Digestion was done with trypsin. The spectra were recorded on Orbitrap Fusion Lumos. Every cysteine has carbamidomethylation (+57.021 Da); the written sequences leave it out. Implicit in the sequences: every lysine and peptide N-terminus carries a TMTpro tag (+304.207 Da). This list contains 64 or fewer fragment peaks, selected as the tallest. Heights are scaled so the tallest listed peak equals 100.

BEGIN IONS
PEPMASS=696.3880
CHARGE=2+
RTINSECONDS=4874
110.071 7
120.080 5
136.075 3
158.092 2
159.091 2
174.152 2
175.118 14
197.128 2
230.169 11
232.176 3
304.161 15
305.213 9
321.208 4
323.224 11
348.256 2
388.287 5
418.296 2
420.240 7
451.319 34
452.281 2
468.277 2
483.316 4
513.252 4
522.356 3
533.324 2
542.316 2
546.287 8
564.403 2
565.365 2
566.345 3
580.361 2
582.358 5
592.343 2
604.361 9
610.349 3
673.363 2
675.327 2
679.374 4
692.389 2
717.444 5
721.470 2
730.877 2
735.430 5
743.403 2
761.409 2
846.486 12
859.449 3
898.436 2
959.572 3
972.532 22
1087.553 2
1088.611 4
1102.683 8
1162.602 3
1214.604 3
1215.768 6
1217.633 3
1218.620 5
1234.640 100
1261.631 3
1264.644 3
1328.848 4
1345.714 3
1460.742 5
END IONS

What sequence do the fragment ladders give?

Given a precursor m/z of 696.3880 and a charge of 2+, the neutral mass equals 1390.761 Da.

Start at 19.018 (water plus a proton) and follow the y series from the C-terminus:
y1 175.118: +156.100 = R
y2 304.161: +129.043 = E
y4 546.287: +242.126 = a gap (could be E + L/I, in either order)
y5 675.327: +129.040 = E
y7 859.449: +184.122 = a gap (could be A + L/I, in either order)
y8 972.532: +113.083 = L/I
Going from the last y ion to the whole peptide (MH+): 419.24 = D with the terminal +304.21

b ladder, starting at 1.007 for a proton, read from the N-terminus:
b1 420.240: +419.233 = D with the terminal +304.21
b2 533.324: +113.084 = L/I
b3 604.361: +71.037 = A
b4 717.444: +113.083 = L/I
b5 846.486: +129.042 = E
b6 959.572: +113.086 = L/I
b7 1088.611: +129.039 = E
Between the last b ion and the whole peptide (MH+ - H2O): 285.15 = a gap (could be E + R, or V + W, in either order)

DLAIEIEER matches; calculated mass 1390.763 Da. These steps cannot tell L from I.

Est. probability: 0.99
Explained peaks:
m/z 972.532: y8+
m/z 304.161: y2+
m/z 175.118: y1+
m/z 846.486: b5+
m/z 305.213: tag ion
m/z 604.361: b3+
m/z 546.287: y4+
m/z 420.240: b1+
m/z 717.444: b4+
m/z 1088.611: b7+
m/z 859.449: y7+
m/z 959.572: b6+
m/z 533.324: b2+
m/z 675.327: y5+
m/z 158.092: y1-NH3+